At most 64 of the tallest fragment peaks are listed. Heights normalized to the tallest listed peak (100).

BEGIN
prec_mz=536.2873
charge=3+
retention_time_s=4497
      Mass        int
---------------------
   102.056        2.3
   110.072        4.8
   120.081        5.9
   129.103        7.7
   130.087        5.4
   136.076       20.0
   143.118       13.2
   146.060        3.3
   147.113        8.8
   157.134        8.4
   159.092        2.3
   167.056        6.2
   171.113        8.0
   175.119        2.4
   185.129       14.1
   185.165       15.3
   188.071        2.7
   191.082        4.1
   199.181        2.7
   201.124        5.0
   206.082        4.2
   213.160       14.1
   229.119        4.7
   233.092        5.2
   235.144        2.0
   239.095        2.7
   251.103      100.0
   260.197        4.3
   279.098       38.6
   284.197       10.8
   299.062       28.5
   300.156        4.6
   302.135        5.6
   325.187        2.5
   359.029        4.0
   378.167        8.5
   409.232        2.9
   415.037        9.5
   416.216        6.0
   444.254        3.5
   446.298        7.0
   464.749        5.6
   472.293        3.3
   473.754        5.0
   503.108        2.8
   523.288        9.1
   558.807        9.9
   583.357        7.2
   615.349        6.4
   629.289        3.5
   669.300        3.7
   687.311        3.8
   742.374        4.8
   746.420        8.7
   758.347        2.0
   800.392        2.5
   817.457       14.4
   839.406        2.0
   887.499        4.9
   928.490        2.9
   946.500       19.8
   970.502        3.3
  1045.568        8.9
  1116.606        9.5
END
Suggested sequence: DYVLAVEAYHSVIK
Estimated confidence: secure
Mods: none | Chemical formula: C75H115N17O22 | Error: -0.1 ppm | Intensity explained: 75% | Cleavages seen: 11 of 13 | Protein: Trafficking protein particle complex subunit 12 (TRAPPC12, Q8WVT3) | Taxon: Homo sapiens | Stretches of unproven order: D1-Y2, S11-V12
Interpreted peaks:
a2+: 251.103
b2+: 279.098
imm. Y: 136.076
y8+: 946.500
internal VL-CO: 185.165
y7+: 817.457
internal VL: 213.160
internal LA: 185.129
internal AV-CO: 143.118
internal VLA: 284.197
y10++: 558.807
y10+: 1116.606
y9++: 523.288
y9+: 1045.568
y1+: 147.113
y6+: 746.420
b3+: 378.167
internal LA-CO: 157.134
internal AV: 171.113
y1-H2O+: 129.103
y5+: 583.357
y4+: 446.298
y11++: 615.349
y8-H2O++: 464.749
y1-NH3+: 130.087
y8++: 473.754
internal VE-CO: 201.124
imm. H: 110.072
internal VE: 229.119
internal AVE: 300.156
y2+: 260.197
y8-H2O+: 928.490
y7++: 409.232
imm. E: 102.056

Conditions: Organism of origin: Homo sapiens. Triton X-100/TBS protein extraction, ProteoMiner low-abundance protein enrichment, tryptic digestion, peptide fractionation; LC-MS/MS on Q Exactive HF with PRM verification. Recorded for this sample: material: bladder tissue; method: LC-MS/MS, Q Exactive HF. The protease used was trypsin. MS2 fragmentation method: HCD.